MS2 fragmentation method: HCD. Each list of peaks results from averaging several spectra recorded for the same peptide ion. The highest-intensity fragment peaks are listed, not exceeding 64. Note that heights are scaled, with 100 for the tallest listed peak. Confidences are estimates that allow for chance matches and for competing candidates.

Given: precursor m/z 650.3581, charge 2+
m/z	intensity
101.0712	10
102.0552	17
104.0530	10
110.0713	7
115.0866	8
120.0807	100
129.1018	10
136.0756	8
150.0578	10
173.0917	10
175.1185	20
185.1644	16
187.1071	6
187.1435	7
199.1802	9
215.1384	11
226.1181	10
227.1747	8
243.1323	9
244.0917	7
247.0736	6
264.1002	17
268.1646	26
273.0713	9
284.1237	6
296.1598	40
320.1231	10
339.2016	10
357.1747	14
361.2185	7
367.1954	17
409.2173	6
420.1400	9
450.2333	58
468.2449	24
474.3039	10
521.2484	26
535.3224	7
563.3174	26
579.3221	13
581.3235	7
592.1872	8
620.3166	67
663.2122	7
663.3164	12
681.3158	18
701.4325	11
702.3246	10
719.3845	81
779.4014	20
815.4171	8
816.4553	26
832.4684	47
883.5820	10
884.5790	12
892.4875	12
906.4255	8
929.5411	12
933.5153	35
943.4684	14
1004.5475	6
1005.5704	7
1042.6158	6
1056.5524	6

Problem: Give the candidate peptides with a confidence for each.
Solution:
1) E[Glu->pyro-Glu]ALATLVVNTMR (confident)

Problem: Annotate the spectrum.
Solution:
- 104.0530: immonium M
- 173.0917: internal-AT
- 175.1185: y1
- 187.1435: internal-TL-CO
- 215.1384: internal-TL
- 268.1646: a3
- 296.1598: b3
- 339.2016: a4
- 367.1954: b4
- 450.2333: b5-H2O
- 468.2449: b5
- 521.2484: y4
- 563.3174: b6-H2O
- 581.3235: b6
- 620.3166: y5
- 719.3845: y6
- 832.4684: y7
- 933.5153: y8
- 1004.5475: y9

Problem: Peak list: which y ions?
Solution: y1, y4, y5, y6, y7, y8 and y9.

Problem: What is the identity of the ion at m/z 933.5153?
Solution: m/z 933.5153 corresponds to y8, i.e. the last 8 residues (TLVVNTMR), charge 1+.

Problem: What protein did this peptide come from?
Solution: Chaperonin GroEL (groEL, P0A6F5), residues 257 to 268.

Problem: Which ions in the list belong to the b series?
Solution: b3, b4, b5 and b6.